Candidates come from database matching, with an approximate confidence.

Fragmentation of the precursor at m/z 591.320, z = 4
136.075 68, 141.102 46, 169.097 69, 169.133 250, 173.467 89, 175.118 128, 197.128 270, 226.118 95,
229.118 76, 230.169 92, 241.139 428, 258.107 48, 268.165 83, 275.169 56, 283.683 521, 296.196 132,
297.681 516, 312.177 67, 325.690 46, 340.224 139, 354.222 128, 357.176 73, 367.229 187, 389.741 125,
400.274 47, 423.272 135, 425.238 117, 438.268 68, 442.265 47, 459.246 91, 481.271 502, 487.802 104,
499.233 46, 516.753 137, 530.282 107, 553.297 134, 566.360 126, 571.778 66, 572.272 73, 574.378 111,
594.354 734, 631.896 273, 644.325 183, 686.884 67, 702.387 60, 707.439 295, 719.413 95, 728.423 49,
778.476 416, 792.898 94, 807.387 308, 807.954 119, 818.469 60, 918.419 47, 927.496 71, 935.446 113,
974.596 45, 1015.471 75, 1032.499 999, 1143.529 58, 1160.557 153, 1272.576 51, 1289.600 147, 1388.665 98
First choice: (+229.16)-HNLIAPVVEQPQYNAFHR
Match probability: 99%
Mods: a TMT 6/10/11-plex tag on the N-terminus
Formula: C105[13C]4H165N30[15N]O28
Theoretical neutral mass: 2361.2545 Da
Backbone bonds with an ion: 17 of 17
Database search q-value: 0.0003
Taxon: Chaetomium thermophilum
Order not fixed by the main ion series: none
Annotated peaks:
136.075 68 immonium Y, 141.102 46 int AP-CO, 169.097 69 int AP, 169.133 250 int PV-CO, 173.467 89 ?, 175.118 128 y1, 197.128 270 int PV, 226.118 95 int QP,
229.118 76 int VE, 230.169 92 intact tag, 241.139 428 b2(2+), 258.107 48 int EQ, 268.165 83 int APV, 275.169 56 ?, 283.683 521 ?, 296.196 132 int PVV,
297.681 516 b3(2+), 312.177 67 y2, 325.690 46 ?, 340.224 139 ?, 354.222 128 b4(2+), 357.176 73 int VEQ, 367.229 187 b1, 389.741 125 b5(2+),
400.274 47 ?, 423.272 135 ?, 425.238 117 int PVVE, 438.268 68 b6(2+), 442.265 47 ?, 459.246 91 y3, 481.271 502 b2, 487.802 104 b7(2+),
499.233 46 ?, 516.753 137 y8(2+), 530.282 107 y4, 553.297 134 int PVVEQ, 566.360 126 a3, 571.778 66 ?, 572.272 73 y9-NH3(2+), 574.378 111 ?,
594.354 734 b3, 631.896 273 ?, 644.325 183 y5, 686.884 67 ?, 702.387 60 ?, 707.439 295 b4, 719.413 95 ?, 728.423 49 ?,
778.476 416 b5, 792.898 94 y13(2+), 807.387 308 y6, 807.954 119 ?, 818.469 60 ?, 918.419 47 y7-NH3, 927.496 71 ?, 935.446 113 y7,
974.596 45 b7, 1015.471 75 y8-NH3, 1032.499 999 y8, 1143.529 58 y9-NH3, 1160.557 153 y9, 1272.576 51 y10-NH3, 1289.600 147 y10, 1388.665 98 y11

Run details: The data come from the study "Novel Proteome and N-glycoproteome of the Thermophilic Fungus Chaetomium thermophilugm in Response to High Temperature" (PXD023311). The sample material stems from Thermochaetoides thermophila. Sample details: strain: CGMCC 3.17990; material: mycelium; medium: CCM medium; time: 3 days growth; temperature: 30, 50 and 55 °C mixed in one TMT set; fraction: 17. The digesting enzyme was trypsin. Spectra were acquired by HCD fragmentation; the instrument was Q Exactive Plus.